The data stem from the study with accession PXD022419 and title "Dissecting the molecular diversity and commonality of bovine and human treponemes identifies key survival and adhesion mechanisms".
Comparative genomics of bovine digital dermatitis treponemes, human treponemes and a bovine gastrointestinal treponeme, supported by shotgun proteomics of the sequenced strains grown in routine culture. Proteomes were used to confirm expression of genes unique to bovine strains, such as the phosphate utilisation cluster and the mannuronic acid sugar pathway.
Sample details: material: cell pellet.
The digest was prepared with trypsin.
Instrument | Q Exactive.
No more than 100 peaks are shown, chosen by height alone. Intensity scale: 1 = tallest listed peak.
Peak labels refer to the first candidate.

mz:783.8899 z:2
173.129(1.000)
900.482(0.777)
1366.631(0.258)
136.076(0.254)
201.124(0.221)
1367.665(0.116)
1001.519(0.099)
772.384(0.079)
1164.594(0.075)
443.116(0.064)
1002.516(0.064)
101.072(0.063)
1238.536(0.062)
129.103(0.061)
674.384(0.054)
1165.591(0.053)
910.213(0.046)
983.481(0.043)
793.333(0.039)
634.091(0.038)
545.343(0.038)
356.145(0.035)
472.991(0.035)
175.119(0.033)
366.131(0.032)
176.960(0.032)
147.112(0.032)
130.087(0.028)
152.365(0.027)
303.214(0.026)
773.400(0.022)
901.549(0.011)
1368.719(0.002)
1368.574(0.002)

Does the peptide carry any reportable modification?
No reportable modification.

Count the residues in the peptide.
Peptide length = 13 residues.

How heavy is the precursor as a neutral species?
1565.765 Da, calculated as (m/z − 1.00728) × 2.

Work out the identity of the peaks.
[(147.112, "y1"), (303.214, "y2"), (545.343, "y4"), (674.384, "y5"), (900.482, "y7"), (1001.519, "y8"), (1164.594, "y9"), (1366.631, "y11"), (201.124, "b2"), (129.103, "y1-H2O"), (130.087, "y1-NH3"), (173.129, "a2"), (356.145, "internal-PEE"), (366.131, "internal-SDY"), (136.076, "immonium Y"), (1002.516, "y8 M+1"), (1165.591, "y9 M+1")]

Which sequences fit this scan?
TVSDYTPEEIERK
Est. probability: 99%

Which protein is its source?
Elongation factor G (fusA, A0A0B7GUM4, Treponema phagedenis), residues 46 to 58.

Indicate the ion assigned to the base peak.
Ion: a2. m/z: 173.129. Corresponds to the first 2 residues (TV), charge 1+, minus CO.

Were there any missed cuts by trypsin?
1 missed, following R12.